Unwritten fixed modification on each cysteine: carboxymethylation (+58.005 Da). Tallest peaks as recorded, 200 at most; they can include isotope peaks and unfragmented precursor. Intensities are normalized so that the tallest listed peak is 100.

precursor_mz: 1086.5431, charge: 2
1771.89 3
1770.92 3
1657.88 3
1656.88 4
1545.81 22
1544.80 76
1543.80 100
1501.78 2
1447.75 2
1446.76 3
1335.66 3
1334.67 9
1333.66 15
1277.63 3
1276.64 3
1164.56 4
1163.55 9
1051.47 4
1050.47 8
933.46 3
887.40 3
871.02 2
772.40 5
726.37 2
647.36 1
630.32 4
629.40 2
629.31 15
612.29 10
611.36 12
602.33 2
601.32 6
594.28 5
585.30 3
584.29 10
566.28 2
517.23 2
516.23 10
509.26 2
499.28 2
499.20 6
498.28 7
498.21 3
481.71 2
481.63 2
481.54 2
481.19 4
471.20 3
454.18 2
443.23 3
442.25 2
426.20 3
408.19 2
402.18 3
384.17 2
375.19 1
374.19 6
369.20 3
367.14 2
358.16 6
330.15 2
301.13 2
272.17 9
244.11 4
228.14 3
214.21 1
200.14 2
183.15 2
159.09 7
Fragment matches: 272.17 y2; 498.28 y4; 611.36 y5; 887.40 y7; 1050.47 y8; 1163.55 y9; 1276.64 y10; 1333.66 y11; 1446.76 y12; 1543.80 y13; 772.40 y13(2+); 1656.88 y14; 1770.92 y15; 402.18 b4; 516.23 b5; 629.31 b6; 726.37 b7; 1771.89 b16; 384.17 b4-18; 499.20 b5-17; 612.29 b6-17; 374.19 a4; 601.32 a6; 200.14 int(NI-28); 228.14 int(NI); 244.11 int(GW); 301.13 int(WN); 358.16 int(GWN); 159.09 Imm-W; 375.19 a4 M+1; 499.28 y4 M+1; 517.23 b5 M+1; 602.33 a6 M+1; 630.32 b6 M+1; 1051.47 y8 M+1; 1164.56 y9 M+1; 1277.63 y10 M+1; 1334.67 y11 M+1; 1335.66 y11 M+2; 1447.75 y12 M+1; 1544.80 y13 M+1; 1545.81 y13 M+2; 1657.88 y14 M+1
Suggested sequence: SAGWNIPIGLLYCDLPEPR
How sure: confident, 99%
Alternative assignments: none found
PTMs: only the fixed ones
Calculated mass: 2171.0721 Da
Matched intensity: 86%
Backbone bonds with an ion: 13 of 18

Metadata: The proteins had been digested by trypsin. Measured on Orbitrap Fusion.